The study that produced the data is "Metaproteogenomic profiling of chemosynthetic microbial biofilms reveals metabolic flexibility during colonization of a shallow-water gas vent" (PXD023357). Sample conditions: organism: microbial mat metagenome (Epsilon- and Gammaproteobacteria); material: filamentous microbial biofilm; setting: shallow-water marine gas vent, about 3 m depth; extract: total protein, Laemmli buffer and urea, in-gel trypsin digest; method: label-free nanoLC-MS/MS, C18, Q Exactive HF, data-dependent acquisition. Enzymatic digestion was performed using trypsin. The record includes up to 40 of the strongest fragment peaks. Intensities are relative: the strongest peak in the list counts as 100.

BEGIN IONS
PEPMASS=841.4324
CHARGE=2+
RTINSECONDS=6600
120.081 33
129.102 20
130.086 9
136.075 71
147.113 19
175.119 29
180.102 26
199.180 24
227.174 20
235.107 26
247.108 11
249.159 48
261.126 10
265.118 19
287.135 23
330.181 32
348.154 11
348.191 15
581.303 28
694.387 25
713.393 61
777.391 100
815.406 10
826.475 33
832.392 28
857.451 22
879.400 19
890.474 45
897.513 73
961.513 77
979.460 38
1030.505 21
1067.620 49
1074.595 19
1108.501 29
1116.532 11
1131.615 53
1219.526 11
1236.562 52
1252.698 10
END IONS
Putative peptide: YTTGQGLAIGGM(+15.99)IVER
Match confidence: 0.90
Modified residues: oxidation on M12
Formula: C72H120N20O24S
Precursor error: -0.2 ppm
Explained intensity: 54%
Bonds covered: 7 of 15
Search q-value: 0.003
Annotated peaks: 136.08 = imm. Y; 175.12 = y1; 247.11 = b2-H2O; 265.12 = b2; 287.14 = y2-NH3; 348.15 = b3-H2O; 713.39 = y7-CH4SO; 777.39 = y7; 826.48 = y8-CH4SO; 890.47 = y8; 897.51 = y9-CH4SO; 961.51 = y9; 1067.62 = y11-CH4SO; 1074.60 = y10; 1131.62 = y11; 1252.70 = y13-CH4SO